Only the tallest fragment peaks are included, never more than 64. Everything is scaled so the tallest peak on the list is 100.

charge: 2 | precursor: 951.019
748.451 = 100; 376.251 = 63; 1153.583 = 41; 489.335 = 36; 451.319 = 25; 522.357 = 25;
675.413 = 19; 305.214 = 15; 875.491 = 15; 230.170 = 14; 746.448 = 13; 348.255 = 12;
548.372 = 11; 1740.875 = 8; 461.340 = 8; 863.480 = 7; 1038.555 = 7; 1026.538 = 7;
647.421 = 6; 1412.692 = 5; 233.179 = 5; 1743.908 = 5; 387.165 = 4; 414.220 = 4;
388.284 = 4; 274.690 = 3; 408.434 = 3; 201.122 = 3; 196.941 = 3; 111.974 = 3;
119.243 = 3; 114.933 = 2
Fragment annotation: 451.32 y(1); 522.36 y(2); 748.45 y(4); 863.48 y(5); 1026.54 y(6); 1412.69 y(9); 376.25 b(1); 489.34 b(2); 675.41 b(3); 746.45 b(4); 875.49 b(5); 1038.56 b(6); 1153.58 b(7); 348.26 a(1); 461.34 a(2); 647.42 a(3); 387.17 int. WAE; 305.21 tag ion
Plausible peptides:
- (tmtpro)-AIWAEYDPEAK(tmtpro) | very high
Monoisotopic mass: 1900.0228 Da | Share of listed intensity explained: 85% | Bond coverage: 9 of 10 | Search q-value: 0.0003 | Protein: Voltage-dependent L-type calcium channel subunit alpha-1S (Cacna1s, Q02789) | Residues: 1404-1414

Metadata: This sample is of Mus musculus origin. Sample details: strain: C57BL/6J; genotype: wild type; mixed in run: ages 6, 15, 24 and 30 months. Protease: trypsin. The instrument in this experiment was Orbitrap Fusion Lumos.